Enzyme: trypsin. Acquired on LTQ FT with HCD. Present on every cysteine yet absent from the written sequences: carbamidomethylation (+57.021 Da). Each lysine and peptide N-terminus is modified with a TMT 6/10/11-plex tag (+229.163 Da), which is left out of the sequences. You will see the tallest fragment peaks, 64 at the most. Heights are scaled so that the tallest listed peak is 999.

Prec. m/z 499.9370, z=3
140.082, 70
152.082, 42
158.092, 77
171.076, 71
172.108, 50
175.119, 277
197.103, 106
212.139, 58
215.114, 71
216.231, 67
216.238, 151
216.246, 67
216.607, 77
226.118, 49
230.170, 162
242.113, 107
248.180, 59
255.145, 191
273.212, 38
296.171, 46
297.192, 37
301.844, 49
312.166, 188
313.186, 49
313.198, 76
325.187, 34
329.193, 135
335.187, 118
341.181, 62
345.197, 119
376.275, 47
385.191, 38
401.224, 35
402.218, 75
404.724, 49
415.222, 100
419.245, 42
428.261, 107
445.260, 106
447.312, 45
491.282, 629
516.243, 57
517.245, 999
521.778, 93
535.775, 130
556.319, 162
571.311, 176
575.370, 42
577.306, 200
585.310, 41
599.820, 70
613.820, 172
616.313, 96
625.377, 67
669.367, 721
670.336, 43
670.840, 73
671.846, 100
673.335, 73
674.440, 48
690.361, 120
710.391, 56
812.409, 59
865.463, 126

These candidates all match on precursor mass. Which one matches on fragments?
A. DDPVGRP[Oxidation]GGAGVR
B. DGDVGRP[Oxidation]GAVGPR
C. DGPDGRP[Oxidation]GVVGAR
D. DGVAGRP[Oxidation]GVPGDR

DGDVGRP[Oxidation]GAVGPR, option B.

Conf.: fairly high
Fragment assignments:
- 175.119: y1
- 329.193: y3
- 428.261: y4
- 556.319: y6
- 669.367: y7
- 335.187: y7(2+)
- 491.282: y10(2+)
- 577.306: y12(2+)
- 345.197: b1
- 402.218: b2
- 517.245: b3
- 616.313: b4
- 673.335: b5
- 415.222: b6(2+)
- 535.775: b9(2+)
- 585.310: b10(2+)
- 613.820: b11(2+)
- 158.092: y1-NH3
- 255.145: y2-NH3
- 312.166: y3-NH3
- 404.724: y8-NH3(2+)
- 865.463: y9-NH3
- 812.409: b6-NH3
- 171.076: int(P[Oxidation]G)
- 242.113: int(P[Oxidation]GA)
- 313.198: int(VGR)
- 325.187: int(AVGP)
- 341.181: int(P[Oxidation]GAV)
- 230.170: intact tag